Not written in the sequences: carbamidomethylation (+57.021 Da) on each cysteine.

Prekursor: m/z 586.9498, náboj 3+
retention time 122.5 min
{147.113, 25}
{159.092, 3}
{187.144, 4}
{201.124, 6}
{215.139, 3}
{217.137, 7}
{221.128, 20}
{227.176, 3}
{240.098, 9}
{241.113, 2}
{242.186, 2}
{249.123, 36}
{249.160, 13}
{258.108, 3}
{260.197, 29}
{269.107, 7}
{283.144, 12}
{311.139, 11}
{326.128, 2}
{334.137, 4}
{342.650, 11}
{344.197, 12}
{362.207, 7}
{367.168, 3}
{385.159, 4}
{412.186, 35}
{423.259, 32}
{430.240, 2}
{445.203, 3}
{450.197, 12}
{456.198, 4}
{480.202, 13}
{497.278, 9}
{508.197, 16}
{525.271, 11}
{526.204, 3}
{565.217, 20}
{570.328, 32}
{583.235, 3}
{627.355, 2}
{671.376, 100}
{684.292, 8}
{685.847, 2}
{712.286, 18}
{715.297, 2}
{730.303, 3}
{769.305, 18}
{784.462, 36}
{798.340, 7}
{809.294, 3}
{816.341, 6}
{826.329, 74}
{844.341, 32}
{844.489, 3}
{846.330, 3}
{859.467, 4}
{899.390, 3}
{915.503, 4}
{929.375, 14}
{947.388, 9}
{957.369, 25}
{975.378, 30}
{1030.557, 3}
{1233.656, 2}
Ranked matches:
1. EQMHGFGGMITFYIK: high, 99%
Formula: C81H119N19O21S2 | Error: +0.4 ppm | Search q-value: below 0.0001 | Neutral mass: 1757.828 Da
Annotated peaks:
mz,ion
147.113,y1
260.197,y2
423.259,y3
570.328,y4
671.376,y5
784.462,y6
915.503,y7
685.847,y12²⁺
258.108,b2
526.204,b4
583.235,b5
730.303,b6
844.341,b8
975.378,b9
242.186,y2-H2O
240.098,b2-H2O
508.197,b4-H2O
565.217,b5-H2O
712.286,b6-H2O
769.305,b7-H2O
385.159,b7-H2O²⁺
826.329,b8-H2O
957.369,b9-H2O
816.341,a8
947.388,a9
187.144,int. IT-CO
215.139,int. IT
221.128,int. TF-CO
241.113,int. MH-CO
249.123,int. TF
269.107,int. MH
283.144,int. FY-CO
311.139,int. FY
326.128,int. MHG
344.197,int. ITF-H2O
362.207,int. ITF
412.186,int. TFY
525.271,int. ITFY

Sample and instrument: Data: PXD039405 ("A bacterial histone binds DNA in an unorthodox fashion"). Experimental condition: organism: Bdellovibrio bacteriovorus; material: cells; extract: whole cell extract; method: Q Exactive, HCD, 120 min gradient. The sample was digested using trypsin. Precursor fragmentation: HCD.